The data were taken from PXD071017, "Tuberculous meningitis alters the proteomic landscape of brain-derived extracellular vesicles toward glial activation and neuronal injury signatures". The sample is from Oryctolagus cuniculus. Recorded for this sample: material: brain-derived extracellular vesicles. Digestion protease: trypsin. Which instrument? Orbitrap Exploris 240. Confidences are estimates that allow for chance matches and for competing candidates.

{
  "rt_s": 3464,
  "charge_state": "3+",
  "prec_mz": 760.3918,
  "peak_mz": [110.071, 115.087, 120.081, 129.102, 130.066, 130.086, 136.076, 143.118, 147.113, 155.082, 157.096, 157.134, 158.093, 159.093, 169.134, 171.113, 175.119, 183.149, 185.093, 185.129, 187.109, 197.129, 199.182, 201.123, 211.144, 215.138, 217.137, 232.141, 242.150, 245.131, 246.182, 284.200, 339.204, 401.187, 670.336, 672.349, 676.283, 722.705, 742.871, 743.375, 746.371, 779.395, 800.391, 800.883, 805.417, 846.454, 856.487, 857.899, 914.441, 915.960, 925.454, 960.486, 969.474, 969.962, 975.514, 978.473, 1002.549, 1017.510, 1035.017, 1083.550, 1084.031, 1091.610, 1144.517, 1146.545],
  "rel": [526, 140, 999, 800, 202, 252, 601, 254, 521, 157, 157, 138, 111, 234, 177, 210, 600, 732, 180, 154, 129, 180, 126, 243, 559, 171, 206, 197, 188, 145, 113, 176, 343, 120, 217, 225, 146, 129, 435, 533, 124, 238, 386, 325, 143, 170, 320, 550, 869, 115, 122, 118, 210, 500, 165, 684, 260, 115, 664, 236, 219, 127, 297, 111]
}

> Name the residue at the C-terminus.
That is arginine (R).

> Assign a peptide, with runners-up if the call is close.
LPLQLDDAIRPEIEGEEEGR (high)

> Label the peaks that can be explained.
175.119 = y1, 232.141 = y2, 676.283 = y6, 1144.517 = y10, 742.871 = y13(2+), 800.391 = y14(2+), 857.899 = y15(2+), 914.441 = y16(2+), 978.473 = y17(2+), 1035.017 = y18(2+), 1083.550 = y19(2+), 211.144 = b2, 158.093 = y1-NH3, 969.474 = y17-H2O(2+), 969.962 = y17-NH3(2+), 183.149 = a2, 339.204 = PLQ internal, 743.375 = y13(2+) isotope

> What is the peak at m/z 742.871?
The signal at m/z 742.871 corresponds to y13(2+), namely the last 13 residues (AIRPEIEGEEEGR), charge 2+.

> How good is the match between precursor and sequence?
The calculated m/z equals 760.3886; accordingly, the error equals +4.1 ppm.

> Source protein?
Aspartate--tRNA ligase, cytoplasmic (DARS1, A0A5F9DGE5), residues 152 to 171.

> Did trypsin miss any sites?
No missed sites.